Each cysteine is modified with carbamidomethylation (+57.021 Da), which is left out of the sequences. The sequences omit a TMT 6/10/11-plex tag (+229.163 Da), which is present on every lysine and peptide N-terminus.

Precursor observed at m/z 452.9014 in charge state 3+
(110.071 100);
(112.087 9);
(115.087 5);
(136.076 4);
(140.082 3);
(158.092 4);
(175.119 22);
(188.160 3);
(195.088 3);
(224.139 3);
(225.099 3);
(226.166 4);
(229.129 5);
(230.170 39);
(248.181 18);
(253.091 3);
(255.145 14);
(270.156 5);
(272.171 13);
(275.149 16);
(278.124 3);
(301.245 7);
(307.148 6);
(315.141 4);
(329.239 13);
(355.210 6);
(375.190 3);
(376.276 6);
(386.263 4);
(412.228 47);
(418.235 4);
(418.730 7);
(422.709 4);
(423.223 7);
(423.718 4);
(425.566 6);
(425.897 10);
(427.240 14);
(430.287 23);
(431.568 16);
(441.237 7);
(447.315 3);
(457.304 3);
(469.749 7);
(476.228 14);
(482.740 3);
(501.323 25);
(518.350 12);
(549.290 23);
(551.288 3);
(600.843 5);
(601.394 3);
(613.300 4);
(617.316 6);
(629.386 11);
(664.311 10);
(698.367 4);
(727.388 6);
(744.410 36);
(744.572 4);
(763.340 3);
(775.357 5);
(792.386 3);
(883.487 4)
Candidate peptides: {"VTAQDHGM[Oxidation]PR": "near certain, 99%"}
Formula: C53[13C]4H94N17[15N]O18S
Calculated monoisotopic mass: 1355.6819 Da
Mass error: +0.4 ppm
Intensity explained: 71%
Backbone bonds with an ion: 9 of 9
Protein: Cadherin EGF LAG seven-pass G-type receptor 2 (CELSR2, Q9HCU4)
Neutral mass: 1355.682 Da
Residues the ladder does not order: none
Ion assignments:
imm H	110.071
imm R-NH3	112.087
y1-NH3	158.092
y1	175.119
int HG	195.088
int DH-CO	225.099
whole tag	230.170
int DH	253.091
y2-NH3	255.145
y2	272.171
y5-CH4SO++	275.149
a1	301.245
y5++	307.148
b1	329.239
y3-CH4SO	355.210
y4-CH4SO	412.228
b2	430.287
parent-CH4SO+++	431.568
b6++	441.237
b7++	469.749
y4	476.228
b3	501.323
y5-CH4SO	549.290
b4	629.386
b5-NH3	727.388
b5	744.410

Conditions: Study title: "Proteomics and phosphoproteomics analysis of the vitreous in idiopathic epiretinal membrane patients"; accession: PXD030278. Species of origin: Homo sapiens. Vitreous lysed with protease and phosphatase inhibitors, acetone-precipitated, trypsin-digested, TMT-labelled, high-pH RP fractionated into 9 fractions, IMAC phosphopeptide enrichment; nanoLC-MS/MS on Orbitrap Exploris 480 with FAIMS, DDA HCD. The sample: material: vitreous humor. Proteins were digested with trypsin. These are HCD spectra acquired on Orbitrap Exploris 480.